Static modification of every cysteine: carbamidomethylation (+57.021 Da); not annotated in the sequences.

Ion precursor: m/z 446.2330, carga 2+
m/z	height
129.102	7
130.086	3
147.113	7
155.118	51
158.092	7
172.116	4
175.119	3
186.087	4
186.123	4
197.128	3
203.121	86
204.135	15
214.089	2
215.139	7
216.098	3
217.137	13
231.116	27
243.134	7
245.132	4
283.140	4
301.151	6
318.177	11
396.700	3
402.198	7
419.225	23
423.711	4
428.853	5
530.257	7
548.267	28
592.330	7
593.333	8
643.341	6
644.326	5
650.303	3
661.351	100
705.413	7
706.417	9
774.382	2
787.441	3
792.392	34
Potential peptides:
1. VMLETNGK (confidence 99%)
Monoisotopic mass: 890.4532 Da; Error: -1.9 ppm; Backbone bonds with an ion: 7 of 7; Protein match: Prostaglandin reductase 1 (MGAL_10B049295, A0A8B6GK88); Taxon: Mytilus galloprovincialis; Precursor neutral mass: 890.451 Da
Annotated peaks: [(147.113, "y1"), (204.135, "y2"), (318.177, "y3"), (419.225, "y4"), (548.267, "y5"), (661.351, "y6"), (792.392, "y7"), (396.700, "y7²⁺"), (231.116, "b2"), (129.102, "y1-H2O"), (130.086, "y1-NH3"), (186.123, "y2-H2O"), (301.151, "y3-NH3"), (402.198, "y4-NH3"), (530.257, "y5-H2O"), (643.341, "y6-H2O"), (644.326, "y6-NH3"), (774.382, "y7-H2O"), (203.121, "a2"), (215.139, "int. LE-CO"), (216.098, "int. TN"), (217.137, "int. ML-CO"), (243.134, "int. LE"), (245.132, "int. ML")]

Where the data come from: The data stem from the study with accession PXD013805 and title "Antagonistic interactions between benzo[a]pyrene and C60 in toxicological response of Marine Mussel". The sample was taken from Mytilus galloprovincialis. Sample details: material: digestive gland. The enzyme used for digestion was trypsin. Acquisition instrument: LTQ Orbitrap Velos.